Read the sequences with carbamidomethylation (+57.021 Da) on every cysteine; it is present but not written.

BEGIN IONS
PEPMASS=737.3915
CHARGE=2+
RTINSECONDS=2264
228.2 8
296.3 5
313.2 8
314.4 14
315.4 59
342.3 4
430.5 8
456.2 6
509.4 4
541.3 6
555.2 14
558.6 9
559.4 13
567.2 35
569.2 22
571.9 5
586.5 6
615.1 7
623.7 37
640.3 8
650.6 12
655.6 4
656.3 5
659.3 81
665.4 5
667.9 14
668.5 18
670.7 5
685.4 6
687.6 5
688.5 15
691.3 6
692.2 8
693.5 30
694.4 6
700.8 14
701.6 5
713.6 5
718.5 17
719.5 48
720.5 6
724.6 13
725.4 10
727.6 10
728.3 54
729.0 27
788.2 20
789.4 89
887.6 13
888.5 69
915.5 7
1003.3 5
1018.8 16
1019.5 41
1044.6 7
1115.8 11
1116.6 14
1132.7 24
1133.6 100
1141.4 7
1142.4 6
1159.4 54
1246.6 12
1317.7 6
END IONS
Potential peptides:
1) GVAINMVTEEDK[Label:13C(6)]R[Label:13C(6)] (almost certain)
Molecular formula: C48[13C]12H104N18O22S
Precursor error: -0.8 ppm
Intensity explained: 68%
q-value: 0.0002
Taxon: Mus musculus
Precursor neutral mass: 1472.768 Da
Residues the ladder does not order: G1-V2, K12-R13
Assigned peaks: 228.2 -> b3; 313.2 -> a4; 315.4 -> y2; 430.5 -> y3; 541.3 -> y4-H2O; 559.4 -> y4; 567.2 -> y9++; 569.2 -> b6-NH3; 586.5 -> b6; 623.7 -> y10++; 650.6 -> y11-H2O++; 659.3 -> y11++; 668.5 -> b7-NH3; 685.4 -> b7; 688.5 -> y5; 728.3 -> p-H2O++; 789.4 -> y6; 887.6 -> a9; 888.5 -> y7; 915.5 -> b9; 1019.5 -> y8; 1044.6 -> b10; 1115.8 -> y9-H2O; 1116.6 -> y9-NH3; 1133.6 -> y9; 1141.4 -> b11-H2O; 1159.4 -> b11; 1246.6 -> y10; 1317.7 -> y11

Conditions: This sample is of Mus musculus origin. The sample was digested using trypsin. The mass spectrometer was LTQ Orbitrap. MS2 resolution: low (0.5 m/z tolerance).